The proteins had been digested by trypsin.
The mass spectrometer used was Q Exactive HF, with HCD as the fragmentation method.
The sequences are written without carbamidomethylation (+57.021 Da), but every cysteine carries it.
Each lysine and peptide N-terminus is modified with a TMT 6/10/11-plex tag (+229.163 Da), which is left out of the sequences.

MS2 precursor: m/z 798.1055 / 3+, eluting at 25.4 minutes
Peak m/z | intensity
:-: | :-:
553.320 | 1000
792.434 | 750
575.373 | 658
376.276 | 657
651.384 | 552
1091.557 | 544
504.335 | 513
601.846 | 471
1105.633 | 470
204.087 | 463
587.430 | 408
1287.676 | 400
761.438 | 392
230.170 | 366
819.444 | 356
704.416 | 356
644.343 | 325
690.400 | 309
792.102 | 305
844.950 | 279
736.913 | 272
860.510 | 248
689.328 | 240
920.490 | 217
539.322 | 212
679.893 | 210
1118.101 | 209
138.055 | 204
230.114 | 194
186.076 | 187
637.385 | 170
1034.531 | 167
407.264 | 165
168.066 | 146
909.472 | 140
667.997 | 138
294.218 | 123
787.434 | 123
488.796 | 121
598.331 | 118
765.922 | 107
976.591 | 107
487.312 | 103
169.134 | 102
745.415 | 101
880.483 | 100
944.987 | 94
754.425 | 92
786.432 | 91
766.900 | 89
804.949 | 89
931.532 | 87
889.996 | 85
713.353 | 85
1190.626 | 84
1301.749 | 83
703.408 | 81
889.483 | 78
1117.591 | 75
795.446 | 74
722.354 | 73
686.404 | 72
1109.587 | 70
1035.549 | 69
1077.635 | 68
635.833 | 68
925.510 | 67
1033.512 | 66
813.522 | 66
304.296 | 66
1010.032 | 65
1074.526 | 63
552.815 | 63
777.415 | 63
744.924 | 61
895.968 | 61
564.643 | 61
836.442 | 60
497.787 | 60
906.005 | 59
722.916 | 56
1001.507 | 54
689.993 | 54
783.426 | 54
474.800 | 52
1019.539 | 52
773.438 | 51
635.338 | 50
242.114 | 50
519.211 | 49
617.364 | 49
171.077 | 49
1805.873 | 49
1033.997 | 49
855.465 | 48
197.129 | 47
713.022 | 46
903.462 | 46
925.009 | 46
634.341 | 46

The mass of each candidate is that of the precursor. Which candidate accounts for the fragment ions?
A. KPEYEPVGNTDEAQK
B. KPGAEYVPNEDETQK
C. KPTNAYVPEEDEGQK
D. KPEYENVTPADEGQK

Candidate A. The matched b and y ions number 29 for A, 6 for B, 7 for C and 15 for D.

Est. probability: 99%
Annotated peaks: 169.134 internal PV-CO, 197.129 internal PV, 230.170 whole tag, 294.218 b1++, 376.276 y1, 407.264 b3++, 487.312 y2-NH3, 488.796 b4++, 504.335 y2, 519.211 internal PEYE, 553.320 b5++, 575.373 y3, 587.430 b1, 601.846 b6++, 635.338 y10-H2O++, 635.833 y10-NH3++, 644.343 y10++, 651.384 b7++, 679.893 b8++, 686.404 y4-H2O, 704.416 y4, 736.913 b9++, 787.434 b10++, 792.102 parent-H2O+++, 792.434 parent-NH3+++, 813.522 b3, 819.444 y5, 836.442 b11-NH3++, 844.950 b11++, 903.462 y6-NH3, 909.472 b12++, 920.490 y6, 944.987 b13++, 976.591 b4, 1034.531 y7, 1074.526 y8-NH3, 1077.635 a5, 1091.557 y8, 1105.633 b5, 1190.626 y9, 1287.676 y10, 1301.749 b7, 1805.873 y14